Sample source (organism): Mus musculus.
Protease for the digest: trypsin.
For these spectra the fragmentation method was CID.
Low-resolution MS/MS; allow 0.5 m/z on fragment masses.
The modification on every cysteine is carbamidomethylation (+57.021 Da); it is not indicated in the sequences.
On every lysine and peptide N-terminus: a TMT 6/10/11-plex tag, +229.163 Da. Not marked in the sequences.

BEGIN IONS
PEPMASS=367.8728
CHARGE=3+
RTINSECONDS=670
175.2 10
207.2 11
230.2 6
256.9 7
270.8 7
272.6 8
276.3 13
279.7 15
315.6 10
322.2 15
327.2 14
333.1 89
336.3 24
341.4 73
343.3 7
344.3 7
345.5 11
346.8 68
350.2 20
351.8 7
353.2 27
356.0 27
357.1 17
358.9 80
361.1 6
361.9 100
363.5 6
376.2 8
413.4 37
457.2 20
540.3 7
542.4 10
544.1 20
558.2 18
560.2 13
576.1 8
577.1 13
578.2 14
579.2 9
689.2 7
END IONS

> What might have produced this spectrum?
QVTMHTR, probability 98%

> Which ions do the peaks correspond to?
175.2 [y1] | 276.3 [y2] | 413.4 [y3] | 207.2 [y3²⁺] | 544.1 [y4] | 272.6 [y4²⁺] | 457.2 [b2] | 558.2 [b3] | 689.2 [b4] | 345.5 [b4²⁺] | 540.3 [b3-H2O] | 336.3 [b4-H2O²⁺] | 361.9 [prec-H2O³⁺]

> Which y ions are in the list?
y1, y2, y3 and y4.

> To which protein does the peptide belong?
Protein Daple (Ccdc88c, Q6VGS5), residues 896 to 902; the same sequence is also encoded elsewhere (other genes: 1).

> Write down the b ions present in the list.
b2, b3 and b4.

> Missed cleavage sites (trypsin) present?
No.